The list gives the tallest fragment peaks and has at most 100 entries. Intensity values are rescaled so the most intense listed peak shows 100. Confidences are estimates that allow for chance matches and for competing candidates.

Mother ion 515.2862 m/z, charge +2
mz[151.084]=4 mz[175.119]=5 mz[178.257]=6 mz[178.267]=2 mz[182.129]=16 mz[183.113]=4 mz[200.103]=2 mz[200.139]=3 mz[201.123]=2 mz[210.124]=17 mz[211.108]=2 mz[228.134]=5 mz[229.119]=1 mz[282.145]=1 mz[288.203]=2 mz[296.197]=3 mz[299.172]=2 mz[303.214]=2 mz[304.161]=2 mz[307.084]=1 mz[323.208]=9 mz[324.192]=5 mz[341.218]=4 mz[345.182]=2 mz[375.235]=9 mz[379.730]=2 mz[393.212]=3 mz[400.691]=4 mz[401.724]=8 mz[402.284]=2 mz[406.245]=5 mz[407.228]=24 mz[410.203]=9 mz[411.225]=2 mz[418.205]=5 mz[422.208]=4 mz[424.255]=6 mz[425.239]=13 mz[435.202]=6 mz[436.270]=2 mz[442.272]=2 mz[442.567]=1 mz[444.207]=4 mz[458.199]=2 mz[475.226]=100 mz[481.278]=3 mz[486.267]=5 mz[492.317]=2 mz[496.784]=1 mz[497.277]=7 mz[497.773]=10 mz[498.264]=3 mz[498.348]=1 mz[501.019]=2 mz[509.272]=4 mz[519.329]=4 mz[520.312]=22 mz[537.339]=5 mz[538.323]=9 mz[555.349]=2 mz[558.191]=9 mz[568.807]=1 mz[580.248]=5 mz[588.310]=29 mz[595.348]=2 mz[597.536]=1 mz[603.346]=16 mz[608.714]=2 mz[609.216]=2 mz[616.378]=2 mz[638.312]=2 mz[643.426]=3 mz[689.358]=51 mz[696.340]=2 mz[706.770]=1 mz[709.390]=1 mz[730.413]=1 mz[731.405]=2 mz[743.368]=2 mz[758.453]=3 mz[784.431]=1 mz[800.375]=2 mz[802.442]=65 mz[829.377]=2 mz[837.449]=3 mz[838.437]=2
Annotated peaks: {"175.119": "y1", "304.161": "y2", "418.205": "y3", "475.226": "y4", "588.310": "y5", "689.358": "y6", "345.182": "y6^2+", "802.442": "y7", "401.724": "y7^2+", "228.134": "b2", "341.218": "b3", "555.349": "b5", "458.199": "y4-NH3", "784.431": "y7-H2O", "393.212": "y7-NH3^2+", "210.124": "b2-H2O", "211.108": "b2-NH3", "323.208": "b3-H2O", "324.192": "b3-NH3", "424.255": "b4-H2O", "425.239": "b4-NH3", "537.339": "b5-H2O", "538.323": "b5-NH3", "595.348": "b6-NH3", "709.390": "b7-NH3", "837.449": "b8-H2O", "838.437": "b8-NH3", "200.139": "a2"}
Proposed peptides:
- QVITIGNER [confident]
Formula: C43H76N14O15 | Calculated monoisotopic mass: 1028.5615 Da | Precursor mass error: -3.5 ppm | Precursor neutral mass: 1028.558 Da | Order taken from the database: Q1-V2

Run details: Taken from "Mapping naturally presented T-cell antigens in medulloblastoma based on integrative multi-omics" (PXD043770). Organism: Homo sapiens. Sample details: material: brain tumor tissue; clinical group: medulloblastoma; extract: HLA class I immunoprecipitation (W6/32). Keep in mind that nobody digested this sample with a protease before measuring it. The instrument was Orbitrap Fusion Lumos, and the fragmentation method was CID.